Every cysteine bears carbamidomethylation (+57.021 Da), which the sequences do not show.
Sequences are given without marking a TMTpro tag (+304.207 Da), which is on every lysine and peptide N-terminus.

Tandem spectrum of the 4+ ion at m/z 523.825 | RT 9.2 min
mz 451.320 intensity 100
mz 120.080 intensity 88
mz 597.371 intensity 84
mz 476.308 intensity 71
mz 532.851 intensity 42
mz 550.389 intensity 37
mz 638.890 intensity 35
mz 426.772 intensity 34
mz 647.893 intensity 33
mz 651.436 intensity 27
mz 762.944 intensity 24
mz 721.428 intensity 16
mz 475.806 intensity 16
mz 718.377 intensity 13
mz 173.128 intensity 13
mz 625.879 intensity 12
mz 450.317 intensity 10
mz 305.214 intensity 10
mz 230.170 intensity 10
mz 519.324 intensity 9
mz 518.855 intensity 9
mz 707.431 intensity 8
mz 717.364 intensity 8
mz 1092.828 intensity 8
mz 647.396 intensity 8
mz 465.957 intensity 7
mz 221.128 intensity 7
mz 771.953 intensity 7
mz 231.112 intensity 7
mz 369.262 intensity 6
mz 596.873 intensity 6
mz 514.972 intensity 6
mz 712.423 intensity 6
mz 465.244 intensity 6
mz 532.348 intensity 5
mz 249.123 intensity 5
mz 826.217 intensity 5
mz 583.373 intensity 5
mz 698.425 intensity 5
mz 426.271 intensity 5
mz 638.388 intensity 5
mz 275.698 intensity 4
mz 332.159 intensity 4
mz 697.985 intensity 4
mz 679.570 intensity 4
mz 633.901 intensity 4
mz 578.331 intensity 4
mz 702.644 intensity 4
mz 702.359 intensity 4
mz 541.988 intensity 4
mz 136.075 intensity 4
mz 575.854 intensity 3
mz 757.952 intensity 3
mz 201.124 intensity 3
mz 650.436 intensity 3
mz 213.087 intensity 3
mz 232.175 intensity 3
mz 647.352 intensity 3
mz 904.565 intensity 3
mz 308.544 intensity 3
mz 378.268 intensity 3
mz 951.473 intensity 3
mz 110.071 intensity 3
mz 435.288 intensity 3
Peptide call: KDVLETFTVK
Probability: 0.99
PTMs: only the fixed ones
Theoretical neutral mass: 2091.2761 Da
Share of listed intensity explained: 75%
Cleavages seen: 9 of 9
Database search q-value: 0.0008
Protein match: CD9 antigen (CD9, P21926)
Observed mass: 2091.271 Da
Interpreted peaks:
* 120.08 = imm(F)
* 173.13 = int(TV-CO)
* 201.12 = int(TV)
* 221.13 = int(TF-CO)
* 231.11 = int(TF-H2O)
* 249.12 = int(TF)
* 275.70 = y2(2+)
* 305.21 = whole tag
* 369.26 = b1(2+)
* 426.77 = b2(2+)
* 451.32 = y1
* 476.31 = b3(2+)
* 519.32 = precursor-H2O(4+)
* 532.85 = b4(2+)
* 550.39 = y2
* 597.37 = b5(2+)
* 638.89 = b6-H2O(2+)
* 647.89 = b6(2+)
* 651.44 = y3
* 712.42 = b7-H2O(2+)
* 721.43 = b7(2+)
* 762.94 = b8-H2O(2+)
* 771.95 = b8(2+)

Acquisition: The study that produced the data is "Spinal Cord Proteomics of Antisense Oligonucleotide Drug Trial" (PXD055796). Species of origin: Homo sapiens. Experimental condition: run type: fraction series; material: spinal cord tissue; extract: high-pH reversed-phase peptide fraction; fraction: 24. The enzyme used for digestion was trypsin. Data were collected with HCD fragmentation on Orbitrap Astral.